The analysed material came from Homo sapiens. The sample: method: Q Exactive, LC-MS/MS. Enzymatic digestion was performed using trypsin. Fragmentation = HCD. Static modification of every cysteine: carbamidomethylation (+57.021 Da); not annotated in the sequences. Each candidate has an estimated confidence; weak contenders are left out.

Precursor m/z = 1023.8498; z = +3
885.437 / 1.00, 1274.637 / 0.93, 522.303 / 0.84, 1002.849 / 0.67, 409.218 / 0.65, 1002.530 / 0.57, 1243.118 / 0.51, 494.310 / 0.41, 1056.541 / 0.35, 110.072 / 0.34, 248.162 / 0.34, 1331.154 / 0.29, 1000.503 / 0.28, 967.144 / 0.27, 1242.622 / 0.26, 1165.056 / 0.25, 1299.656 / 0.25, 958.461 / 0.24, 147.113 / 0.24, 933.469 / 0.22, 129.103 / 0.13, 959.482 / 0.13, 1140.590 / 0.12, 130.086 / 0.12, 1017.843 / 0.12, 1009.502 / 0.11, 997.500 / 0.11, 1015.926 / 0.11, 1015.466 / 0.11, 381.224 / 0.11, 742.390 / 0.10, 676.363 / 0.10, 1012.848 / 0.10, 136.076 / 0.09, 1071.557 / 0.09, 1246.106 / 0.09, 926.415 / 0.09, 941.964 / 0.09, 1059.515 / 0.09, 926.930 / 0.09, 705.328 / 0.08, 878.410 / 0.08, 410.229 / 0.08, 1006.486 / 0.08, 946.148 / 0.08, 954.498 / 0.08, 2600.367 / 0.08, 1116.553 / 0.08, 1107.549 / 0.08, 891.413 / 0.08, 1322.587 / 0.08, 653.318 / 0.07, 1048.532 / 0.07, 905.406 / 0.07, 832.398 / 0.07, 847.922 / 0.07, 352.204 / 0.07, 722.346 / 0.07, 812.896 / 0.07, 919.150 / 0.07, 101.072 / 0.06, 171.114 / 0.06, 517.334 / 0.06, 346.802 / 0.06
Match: GITHIGYTDLPSRM[+15.9949]ATQASTLYSNNITK (0.90)
Modifications: oxidation on M14; Formula: C132H213N37O45S; Calculated monoisotopic mass: 3068.5237 Da; Error: +1.3 ppm; Bond coverage: 13 of 27; Species: Homo sapiens; Precursor neutral mass: 3068.528 Da
Ion assignments:
147.113: y1
248.162: y2
676.363: y6
1140.590: y10
1056.541: y19 2+
1246.106: y22 2+
1274.637: y23 2+
1331.154: y24 2+
933.469: y25 3+
967.144: y26 3+
171.114: b2
409.218: b4
522.303: b5
742.390: b7
958.461: b9
1071.557: b10
1059.515: b20 2+
129.103: y1-H2O
130.086: y1-NH3
1242.622: y23-CH4SO 2+
1107.549: b21-NH3 2+
381.224: a4
494.310: a5
1017.843: p-H2O 3+
101.072: Imm-Q
110.072: Imm-H
136.076: Imm-Y
1243.118: y23-CH4SO 2+ 13C